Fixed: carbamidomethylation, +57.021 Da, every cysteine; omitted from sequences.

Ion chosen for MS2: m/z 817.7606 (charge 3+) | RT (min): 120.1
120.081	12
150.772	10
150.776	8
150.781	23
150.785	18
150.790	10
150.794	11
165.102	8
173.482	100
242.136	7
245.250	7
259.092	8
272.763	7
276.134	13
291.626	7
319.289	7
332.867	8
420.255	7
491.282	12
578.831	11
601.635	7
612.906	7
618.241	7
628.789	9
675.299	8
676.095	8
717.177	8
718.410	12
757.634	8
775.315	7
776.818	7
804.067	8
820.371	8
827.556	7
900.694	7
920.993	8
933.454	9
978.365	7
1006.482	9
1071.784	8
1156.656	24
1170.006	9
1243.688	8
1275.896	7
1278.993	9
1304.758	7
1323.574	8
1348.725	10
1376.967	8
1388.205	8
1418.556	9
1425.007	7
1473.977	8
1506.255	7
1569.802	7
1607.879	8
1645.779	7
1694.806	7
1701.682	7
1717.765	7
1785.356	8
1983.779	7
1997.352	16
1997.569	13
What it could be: {"ETEEFIALFQSPELVQVGSSLK": 0.90}
Calculated monoisotopic mass: 2450.2581 Da
Mass error: +0.8 ppm
Explained intensity: 15%
Backbone bonds with an ion: 6 of 21
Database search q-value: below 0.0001
Neutral mass: 2450.260 Da
Labelled peaks:
120.081	12 imm F
150.772	10 none
150.776	8 none
150.781	23 none
150.785	18 none
150.790	10 none
150.794	11 none
165.102	8 none
173.482	100 none
242.136	7 none
245.250	7 none
259.092	8 none
272.763	7 none
276.134	13 none
291.626	7 none
319.289	7 none
332.867	8 none
420.255	7 none
491.282	12 y5
578.831	11 y11++
601.635	7 none
612.906	7 none
618.241	7 b5-H2O
628.789	9 none
675.299	8 none
676.095	8 none
717.177	8 none
718.410	12 y7
757.634	8 none
775.315	7 none
776.818	7 none
804.067	8 none
820.371	8 b7
827.556	7 none
900.694	7 none
920.993	8 none
933.454	9 b8
978.365	7 none
1006.482	9 none
1071.784	8 none
1156.656	24 y11
1170.006	9 none
1243.688	8 y12
1275.896	7 none
1278.993	9 none
1304.758	7 none
1323.574	8 none
1348.725	10 none
1376.967	8 none
1388.205	8 none
1418.556	9 none
1425.007	7 none
1473.977	8 none
1506.255	7 none
1569.802	7 none
1607.879	8 none
1645.779	7 none
1694.806	7 none
1701.682	7 none
1717.765	7 none
1785.356	8 none
1983.779	7 none
1997.352	16 none
1997.569	13 none

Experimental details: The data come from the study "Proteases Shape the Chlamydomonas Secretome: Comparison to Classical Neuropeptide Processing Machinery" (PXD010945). Source organism: Chlamydomonas reinhardtii. Sample details: material: soluble secretome of mating gametes; extract: SDS-PAGE gel slice, tryptic digest. Protease: trypsin. The measurements used Orbitrap Fusion as the mass spectrometer and HCD for fragmentation.